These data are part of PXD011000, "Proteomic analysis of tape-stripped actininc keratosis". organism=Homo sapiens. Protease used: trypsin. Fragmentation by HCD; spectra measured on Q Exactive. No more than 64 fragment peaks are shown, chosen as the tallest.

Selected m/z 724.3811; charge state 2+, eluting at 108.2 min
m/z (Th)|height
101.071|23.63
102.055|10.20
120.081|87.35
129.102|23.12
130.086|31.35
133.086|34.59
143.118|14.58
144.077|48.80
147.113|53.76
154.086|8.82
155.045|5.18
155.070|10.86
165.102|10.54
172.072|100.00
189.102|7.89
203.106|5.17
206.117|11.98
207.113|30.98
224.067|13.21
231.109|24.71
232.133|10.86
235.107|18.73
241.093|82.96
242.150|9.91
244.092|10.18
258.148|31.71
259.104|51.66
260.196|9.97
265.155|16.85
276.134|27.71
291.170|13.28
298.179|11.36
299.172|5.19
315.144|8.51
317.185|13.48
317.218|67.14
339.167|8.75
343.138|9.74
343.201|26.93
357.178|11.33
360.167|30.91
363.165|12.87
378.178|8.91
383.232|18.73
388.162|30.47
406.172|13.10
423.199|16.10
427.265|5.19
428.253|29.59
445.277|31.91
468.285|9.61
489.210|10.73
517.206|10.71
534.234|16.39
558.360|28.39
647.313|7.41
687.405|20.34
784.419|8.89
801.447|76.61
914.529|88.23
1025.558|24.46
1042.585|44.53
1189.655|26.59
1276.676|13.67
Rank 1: [Carbamidomethyl]-GGSFQLNELQGLK
P(correct): 70%
Ion assignments: 101.07 (immonium Q); 102.06 (immonium E); 120.08 (immonium F); 129.10 (y1-H2O); 130.09 (y1-NH3); 144.08 (a2); 147.11 (y1); 172.07 (b2); 207.11 (internal SF-CO); 231.11 (a3); 235.11 (internal SF); 241.09 (b3-H2O); 242.15 (internal QL); 244.09 (internal NE); 259.10 (b3); 260.20 (y2); 276.13 (internal FQ); 299.17 (internal LQG); 317.22 (y3); 339.17 (internal LNE-H2O); 357.18 (internal LNE); 363.17 (internal SFQ); 378.18 (a4); 388.16 (b4-H2O); 406.17 (b4); 427.27 (y4-H2O); 428.25 (y4-NH3); 445.28 (y4); 517.21 (b5-NH3); 534.23 (b5); 558.36 (y5); 647.31 (b6); 687.41 (y6); 784.42 (y7-NH3); 801.45 (y7); 914.53 (y8); 1025.56 (y9-NH3); 1042.59 (y9); 1189.66 (y10)